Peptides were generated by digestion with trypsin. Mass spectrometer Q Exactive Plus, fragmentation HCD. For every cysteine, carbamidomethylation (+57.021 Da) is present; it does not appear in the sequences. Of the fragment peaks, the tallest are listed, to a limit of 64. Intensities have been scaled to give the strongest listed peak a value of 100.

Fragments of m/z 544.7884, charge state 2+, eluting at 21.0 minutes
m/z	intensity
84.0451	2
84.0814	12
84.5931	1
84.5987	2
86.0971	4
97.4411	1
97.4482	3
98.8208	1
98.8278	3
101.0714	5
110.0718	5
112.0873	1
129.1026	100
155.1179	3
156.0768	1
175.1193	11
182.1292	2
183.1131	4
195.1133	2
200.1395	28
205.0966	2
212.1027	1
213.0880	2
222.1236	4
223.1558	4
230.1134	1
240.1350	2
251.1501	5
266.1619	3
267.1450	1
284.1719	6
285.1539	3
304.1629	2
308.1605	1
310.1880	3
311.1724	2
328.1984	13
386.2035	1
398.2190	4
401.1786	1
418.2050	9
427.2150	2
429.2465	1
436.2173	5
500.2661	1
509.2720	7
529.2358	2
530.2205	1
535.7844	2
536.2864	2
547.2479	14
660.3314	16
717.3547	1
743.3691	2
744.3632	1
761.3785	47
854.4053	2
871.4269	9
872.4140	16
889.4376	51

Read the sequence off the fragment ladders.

The 2+ precursor ion, m/z 544.7884, has neutral mass 1087.562 Da.

Beginning at water plus a proton (19.018), read the y ions from the C-terminus:
y1 175.1193: +156.1015 = R
y2 304.1629: +129.0436 = E
y3 418.2050: +114.0421 = N
y4 547.2479: +129.0429 = E
y5 660.3314: +113.0835 = L/I
y6 761.3785: +101.0471 = T
y7 889.4376: +128.0591 = Q
Last y ion to whole peptide (MH+): 199.13 = tentatively A + K, order unknown

b series, N-terminal end first, starting from the mass of a proton (1.007):
b2 200.1395: +199.1322 = tentatively A + K, order unknown
b3 328.1984: +128.0589 = Q
b4 429.2465: +101.0481 = T

These singly charged ions give only part of the sequence: [199.1322]QTLENER. Each L may be isoleucine.

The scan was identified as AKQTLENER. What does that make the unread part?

AK weighs 199.132, for the gap of 199.1322.
Its calculated mass is 1087.562 Da, and the precursor gives 1087.562.

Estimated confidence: almost certain
Identified fragments:
84.0451: imm E-H2O
84.0814: imm K-NH3
86.0971: imm L/I
101.0714: imm Q
112.0873: imm R-NH3
175.1193: y1
182.1292: b2-H2O
183.1131: b2-NH3
200.1395: b2
212.1027: internal-QT-H2O
230.1134: internal-QT
304.1629: y2
310.1880: b3-H2O
311.1724: b3-NH3
328.1984: b3
401.1786: y3-NH3
418.2050: y3
429.2465: b4
436.2173: y7-H2O²⁺
500.2661: y8-H2O²⁺
509.2720: y8²⁺
529.2358: y4-H2O
530.2205: y4-NH3
535.7844: precursor-H2O²⁺
547.2479: y4
660.3314: y5
743.3691: y6-H2O
761.3785: y6
871.4269: y7-H2O
872.4140: y7-NH3
889.4376: y7